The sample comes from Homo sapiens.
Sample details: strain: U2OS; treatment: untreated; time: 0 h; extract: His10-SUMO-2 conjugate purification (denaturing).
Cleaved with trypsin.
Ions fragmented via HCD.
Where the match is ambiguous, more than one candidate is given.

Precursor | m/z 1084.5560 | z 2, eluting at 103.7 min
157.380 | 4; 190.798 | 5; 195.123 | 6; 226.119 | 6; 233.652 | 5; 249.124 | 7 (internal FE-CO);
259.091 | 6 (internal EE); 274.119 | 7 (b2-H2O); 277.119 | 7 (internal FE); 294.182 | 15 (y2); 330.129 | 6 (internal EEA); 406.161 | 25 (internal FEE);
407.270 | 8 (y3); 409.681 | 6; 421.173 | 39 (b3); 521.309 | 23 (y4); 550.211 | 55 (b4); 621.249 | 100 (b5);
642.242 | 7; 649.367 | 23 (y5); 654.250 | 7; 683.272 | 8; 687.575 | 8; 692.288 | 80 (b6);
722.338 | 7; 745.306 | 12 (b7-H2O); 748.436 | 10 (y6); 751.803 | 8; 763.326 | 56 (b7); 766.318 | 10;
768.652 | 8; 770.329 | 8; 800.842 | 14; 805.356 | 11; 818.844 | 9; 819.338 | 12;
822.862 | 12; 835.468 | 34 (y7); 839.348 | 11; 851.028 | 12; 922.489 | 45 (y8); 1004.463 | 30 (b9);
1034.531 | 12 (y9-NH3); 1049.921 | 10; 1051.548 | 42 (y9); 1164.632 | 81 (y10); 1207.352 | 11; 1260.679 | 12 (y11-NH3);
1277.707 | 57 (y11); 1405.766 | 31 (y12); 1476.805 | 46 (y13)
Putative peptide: [Carbamyl]-TFEEAAAQLLESSVQNLFK 90%
Modifications: carbamylation on the N-terminus
Monoisotopic mass: 2167.0797 Da
Precursor error: +8.2 ppm
From protein: General transcription factor 3C polypeptide 4 (GTF3C4, Q9UKN8)
Taxon: Homo sapiens
Order not fixed by the main ion series: T1-E3, F18-K19